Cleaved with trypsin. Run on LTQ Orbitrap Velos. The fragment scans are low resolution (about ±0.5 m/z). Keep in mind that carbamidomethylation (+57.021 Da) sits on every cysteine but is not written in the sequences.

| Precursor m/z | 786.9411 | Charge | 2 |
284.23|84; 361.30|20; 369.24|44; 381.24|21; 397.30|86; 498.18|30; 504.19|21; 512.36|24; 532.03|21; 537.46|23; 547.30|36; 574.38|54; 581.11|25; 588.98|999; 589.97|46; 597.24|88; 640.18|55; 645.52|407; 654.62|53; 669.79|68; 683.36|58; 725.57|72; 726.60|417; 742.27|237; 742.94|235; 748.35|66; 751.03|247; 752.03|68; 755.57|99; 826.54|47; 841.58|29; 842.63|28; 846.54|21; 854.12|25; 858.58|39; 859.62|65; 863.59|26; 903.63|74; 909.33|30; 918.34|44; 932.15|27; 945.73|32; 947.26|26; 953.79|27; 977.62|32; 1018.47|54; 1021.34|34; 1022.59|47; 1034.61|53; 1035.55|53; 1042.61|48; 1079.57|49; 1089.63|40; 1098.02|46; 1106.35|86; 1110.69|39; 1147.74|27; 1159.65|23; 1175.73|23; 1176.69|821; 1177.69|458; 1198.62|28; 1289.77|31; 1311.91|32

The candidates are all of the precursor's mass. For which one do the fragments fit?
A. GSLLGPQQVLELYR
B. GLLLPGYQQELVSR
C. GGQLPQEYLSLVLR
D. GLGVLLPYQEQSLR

The answer is B, GLLLPGYQQELVSR. Matches among the b and y ions: 0 for A, 12 for B, 2 for C and 1 for D.

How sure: almost certain
Assignments:
b3	284.23
y3	361.30
a4	369.24
b4	397.30
y10^2+	588.98
y11^2+	645.52
y7-18	841.58
y7	859.62
y8	1022.59
y9	1079.57
y10-17	1159.65
y10	1176.69
y10 isotope	1177.69
y11	1289.77
b12	1311.91